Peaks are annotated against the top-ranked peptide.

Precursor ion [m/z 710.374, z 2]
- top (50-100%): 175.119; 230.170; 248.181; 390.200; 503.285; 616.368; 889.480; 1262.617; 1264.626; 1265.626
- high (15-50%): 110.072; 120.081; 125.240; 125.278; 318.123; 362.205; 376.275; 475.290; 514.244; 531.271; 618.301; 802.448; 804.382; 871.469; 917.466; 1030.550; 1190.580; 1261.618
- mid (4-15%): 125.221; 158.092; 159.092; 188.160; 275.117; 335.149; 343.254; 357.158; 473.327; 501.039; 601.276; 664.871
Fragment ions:
* 175.119 = y1
* 335.149 = y2
* 531.271 = y4
* 618.301 = y5
* 804.382 = y6
* 917.466 = y7
* 1030.550 = y8
* 390.200 = b1
* 503.285 = b2
* 616.368 = b3
* 802.448 = b4
* 889.480 = b5
* 158.092 = y1-NH3
* 318.123 = y2-NH3
* 514.244 = y4-NH3
* 601.276 = y5-NH3
* 871.469 = b5-H2O
* 362.205 = a1
* 475.290 = a2
* 357.158 = int. PVC[+57.0215]
* 159.092 = imm(W)
* 230.170 = intact tag
Proposed peptide: [+229.1629]-C[+57.0215]IIWSPVC[+57.0215]R
Est. probability: 99%
Modifications: a TMT 6/10/11-plex tag on the N-terminus, carbamidomethylation on C1 and carbamidomethylation on C8
Calculated monoisotopic mass: 1418.7366 Da
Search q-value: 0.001
Neutral mass: 1418.733 Da

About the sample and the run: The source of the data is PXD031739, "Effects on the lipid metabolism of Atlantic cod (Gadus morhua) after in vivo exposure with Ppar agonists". Sample origin: Gadus morhua. Conditions of this sample: material: liver. For digestion, trypsin was used. Fragmentation: HCD; instrument: Q Exactive.